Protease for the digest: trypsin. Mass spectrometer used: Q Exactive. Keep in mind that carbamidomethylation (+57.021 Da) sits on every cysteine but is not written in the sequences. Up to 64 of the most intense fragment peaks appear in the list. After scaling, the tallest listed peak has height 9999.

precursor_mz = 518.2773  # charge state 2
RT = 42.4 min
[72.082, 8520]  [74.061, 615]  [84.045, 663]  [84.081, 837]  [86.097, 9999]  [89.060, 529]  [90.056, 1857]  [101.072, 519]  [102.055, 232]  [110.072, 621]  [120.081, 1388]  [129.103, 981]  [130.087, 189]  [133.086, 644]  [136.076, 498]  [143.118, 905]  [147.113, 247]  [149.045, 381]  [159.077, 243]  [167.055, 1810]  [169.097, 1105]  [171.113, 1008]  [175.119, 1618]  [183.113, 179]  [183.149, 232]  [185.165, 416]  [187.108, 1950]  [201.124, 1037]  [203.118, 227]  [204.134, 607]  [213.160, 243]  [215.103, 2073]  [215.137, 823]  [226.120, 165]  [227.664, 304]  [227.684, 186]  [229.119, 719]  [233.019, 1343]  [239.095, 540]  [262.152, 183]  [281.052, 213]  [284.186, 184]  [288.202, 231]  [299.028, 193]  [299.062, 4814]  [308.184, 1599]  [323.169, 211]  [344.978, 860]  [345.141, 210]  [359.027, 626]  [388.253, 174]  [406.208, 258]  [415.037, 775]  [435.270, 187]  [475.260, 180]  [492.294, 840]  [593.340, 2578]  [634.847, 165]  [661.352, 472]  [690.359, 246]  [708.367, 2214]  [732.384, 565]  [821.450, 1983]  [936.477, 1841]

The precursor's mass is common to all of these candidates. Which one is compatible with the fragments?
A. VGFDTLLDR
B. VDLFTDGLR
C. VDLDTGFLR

C
Matched b and y ions by option: 3 for A, 7 for B and 9 for C.

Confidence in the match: 0.99
Assignments: 72.082: immonium V | 74.061: immonium T | 86.097: immonium L/I | 120.081: immonium F | 159.077: internal TG | 175.119: y1 | 187.108: a2 | 201.124: internal DL-CO | 215.103: b2 | 229.119: internal DL | 288.202: y2 | 435.270: y3 | 475.260: y4-NH3 | 492.294: y4 | 593.340: y5 | 690.359: y6-H2O | 708.367: y6 | 821.450: y7 | 936.477: y8